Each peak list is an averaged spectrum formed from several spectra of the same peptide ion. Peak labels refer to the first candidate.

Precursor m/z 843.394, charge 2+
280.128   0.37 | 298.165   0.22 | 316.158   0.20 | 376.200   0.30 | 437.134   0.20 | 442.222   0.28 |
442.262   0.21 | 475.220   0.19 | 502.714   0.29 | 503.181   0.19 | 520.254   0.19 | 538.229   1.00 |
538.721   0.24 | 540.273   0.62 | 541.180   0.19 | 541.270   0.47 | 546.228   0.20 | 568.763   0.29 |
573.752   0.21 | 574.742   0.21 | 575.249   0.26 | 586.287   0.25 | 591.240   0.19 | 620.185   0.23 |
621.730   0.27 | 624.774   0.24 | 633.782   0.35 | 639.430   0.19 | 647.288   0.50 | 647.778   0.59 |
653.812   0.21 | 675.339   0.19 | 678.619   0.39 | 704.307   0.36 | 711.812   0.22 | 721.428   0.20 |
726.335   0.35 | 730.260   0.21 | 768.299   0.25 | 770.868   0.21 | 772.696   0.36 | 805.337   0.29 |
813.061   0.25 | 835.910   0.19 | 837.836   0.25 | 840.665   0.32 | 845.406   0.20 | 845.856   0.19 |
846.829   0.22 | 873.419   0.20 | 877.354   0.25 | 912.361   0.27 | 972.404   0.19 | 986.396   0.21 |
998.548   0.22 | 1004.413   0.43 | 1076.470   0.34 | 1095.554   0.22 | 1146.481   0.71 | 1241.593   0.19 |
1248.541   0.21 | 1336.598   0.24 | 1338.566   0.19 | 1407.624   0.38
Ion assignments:
280.128: y3
540.273: y5
376.200: b3
805.337: b7
1004.413: b9
1146.481: b11
1407.624: y14-H2O
986.396: b9-H2O
Sequence: LFN(deam)GNEEQAAAFLFGG
Certainty: fair
Next best: LFNGN(deam)EEQAAAFLFGG, speculative
These differ only in where the modification sits.

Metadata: This sample is of Zea mays origin. Fragment ions were generated by CID.